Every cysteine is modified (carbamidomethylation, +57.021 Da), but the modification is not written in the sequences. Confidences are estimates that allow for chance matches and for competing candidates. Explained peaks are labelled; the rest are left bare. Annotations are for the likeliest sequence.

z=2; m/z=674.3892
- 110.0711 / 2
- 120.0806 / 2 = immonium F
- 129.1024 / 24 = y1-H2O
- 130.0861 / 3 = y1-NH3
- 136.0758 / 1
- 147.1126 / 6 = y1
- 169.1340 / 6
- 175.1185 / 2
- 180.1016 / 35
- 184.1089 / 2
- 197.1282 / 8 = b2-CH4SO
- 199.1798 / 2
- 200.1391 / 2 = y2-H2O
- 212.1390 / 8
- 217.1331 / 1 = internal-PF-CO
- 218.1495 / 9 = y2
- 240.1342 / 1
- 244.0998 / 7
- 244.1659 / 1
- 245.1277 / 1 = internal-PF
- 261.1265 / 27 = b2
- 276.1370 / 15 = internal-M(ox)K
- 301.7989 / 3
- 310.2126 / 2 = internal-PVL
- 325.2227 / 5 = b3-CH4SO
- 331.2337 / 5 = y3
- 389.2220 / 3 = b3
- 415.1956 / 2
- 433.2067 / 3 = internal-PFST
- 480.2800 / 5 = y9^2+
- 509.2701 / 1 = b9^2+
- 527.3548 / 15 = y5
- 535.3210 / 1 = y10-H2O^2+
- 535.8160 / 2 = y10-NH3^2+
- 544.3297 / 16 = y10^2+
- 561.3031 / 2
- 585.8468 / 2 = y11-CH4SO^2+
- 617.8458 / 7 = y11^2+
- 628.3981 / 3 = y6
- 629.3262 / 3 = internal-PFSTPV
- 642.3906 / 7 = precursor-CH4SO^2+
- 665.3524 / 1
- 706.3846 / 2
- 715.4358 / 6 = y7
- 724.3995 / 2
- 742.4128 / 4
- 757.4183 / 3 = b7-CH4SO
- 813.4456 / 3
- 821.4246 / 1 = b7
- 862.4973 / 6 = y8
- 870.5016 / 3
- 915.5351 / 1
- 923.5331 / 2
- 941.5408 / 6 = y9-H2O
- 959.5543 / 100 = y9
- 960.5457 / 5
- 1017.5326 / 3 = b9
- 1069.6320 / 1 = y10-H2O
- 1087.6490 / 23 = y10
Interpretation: IM(ox)KPFSTPVLAK
Assignment confidence: very strong
Chemical formula: C63H106N14O16S
Share of listed intensity explained: 77%
Precursor neutral mass: 1346.764 Da
Residues the ladder does not order: P8-V9

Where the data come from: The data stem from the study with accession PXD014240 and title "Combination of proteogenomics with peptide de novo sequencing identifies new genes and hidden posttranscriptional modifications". Species of origin: Sordaria macrospora. Conditions of this sample: strain: R19027 (wild type); genotype: wild type; genome: PRJNA391581; material: mycelium; time: 7 days; medium: BMM liquid medium; method: trypsin digestion, pH 8. Proteins were digested with trypsin.